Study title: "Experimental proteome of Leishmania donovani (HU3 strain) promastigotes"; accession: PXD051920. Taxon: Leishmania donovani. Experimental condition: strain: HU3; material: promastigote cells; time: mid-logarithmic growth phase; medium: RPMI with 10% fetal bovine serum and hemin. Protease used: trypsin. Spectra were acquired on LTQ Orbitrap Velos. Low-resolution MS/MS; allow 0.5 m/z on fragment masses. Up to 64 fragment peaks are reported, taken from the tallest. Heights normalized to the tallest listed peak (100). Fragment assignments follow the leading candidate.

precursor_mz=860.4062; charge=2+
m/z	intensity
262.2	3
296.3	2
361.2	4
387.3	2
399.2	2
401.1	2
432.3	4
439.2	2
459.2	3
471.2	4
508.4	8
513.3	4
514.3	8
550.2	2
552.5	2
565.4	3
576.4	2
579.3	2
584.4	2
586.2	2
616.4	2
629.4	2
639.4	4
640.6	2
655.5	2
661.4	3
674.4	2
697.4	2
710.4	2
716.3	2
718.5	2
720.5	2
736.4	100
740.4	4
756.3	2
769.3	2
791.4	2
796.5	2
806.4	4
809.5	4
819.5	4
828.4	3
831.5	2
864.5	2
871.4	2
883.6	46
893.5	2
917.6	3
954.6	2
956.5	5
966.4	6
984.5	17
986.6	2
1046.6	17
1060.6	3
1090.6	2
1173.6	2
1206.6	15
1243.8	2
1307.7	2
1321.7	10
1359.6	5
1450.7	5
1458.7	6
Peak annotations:
y2: 262.2
y3: 361.2
y4: 508.4
y5: 639.4
y6: 736.4
y7: 883.6
y8: 1046.6
y9: 1206.6
y10: 1321.7
y10^2: 661.4
y11: 1450.7
b4: 399.2
b5: 514.3
b6: 674.4
b8: 984.5
b11: 1359.6
b12: 1458.7
y6-18: 718.5
b7-18: 819.5
b8-18: 966.4
a7: 809.5
a8: 956.5
Best candidate: LGVEDC(cam)YFPMFVSR
Confidence: 99%
Formula: C78H114N18O22S2
Theoretical neutral mass: 1718.7796 Da
Matched intensity: 74%
Neutral mass: 1718.798 Da
Order taken from the database: L1-V3, S13-R14